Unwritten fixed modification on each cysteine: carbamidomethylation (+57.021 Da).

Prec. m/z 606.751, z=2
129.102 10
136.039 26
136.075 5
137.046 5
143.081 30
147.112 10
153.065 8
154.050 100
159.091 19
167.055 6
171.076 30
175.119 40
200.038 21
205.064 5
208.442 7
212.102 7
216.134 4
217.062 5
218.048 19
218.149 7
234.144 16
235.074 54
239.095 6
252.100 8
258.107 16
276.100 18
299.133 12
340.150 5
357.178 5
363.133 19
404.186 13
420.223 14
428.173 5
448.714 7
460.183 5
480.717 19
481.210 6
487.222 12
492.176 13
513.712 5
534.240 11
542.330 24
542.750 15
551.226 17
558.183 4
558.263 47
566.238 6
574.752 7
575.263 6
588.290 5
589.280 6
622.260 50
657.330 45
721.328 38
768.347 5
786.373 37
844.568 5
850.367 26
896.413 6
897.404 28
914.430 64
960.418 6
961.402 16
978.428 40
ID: SM(ox)QEVAM(ox)NDR (high, 99%)
Monoisotopic mass: 1211.4911 Da
Intensity explained: 55%
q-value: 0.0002
Order taken from the database: S1-M2, N8-D9
Peak labels: [(914.430, "y8-CH4SO"), (235.074, "b2"), (622.260, "y5"), (558.263, "y5-CH4SO"), (657.330, "y6-CH4SO"), (175.119, "y1"), (978.428, "y8"), (721.328, "y6"), (786.373, "y7-CH4SO"), (171.076, "b2-CH4SO"), (850.367, "y7"), (480.717, "y8-H2O++"), (363.133, "b3"), (551.226, "y4"), (961.402, "y8-NH3"), (492.176, "b4"), (404.186, "y3"), (299.133, "b3-CH4SO"), (487.222, "y4-CH4SO"), (574.752, "prec-CH4SO++"), (481.210, "y8-NH3++"), (960.418, "y8-H2O"), (217.062, "b2-H2O"), (357.178, "int QEV")]

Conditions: The digesting enzyme was trypsin. Mass spectrometer: Q Exactive. Fragmentation method: HCD.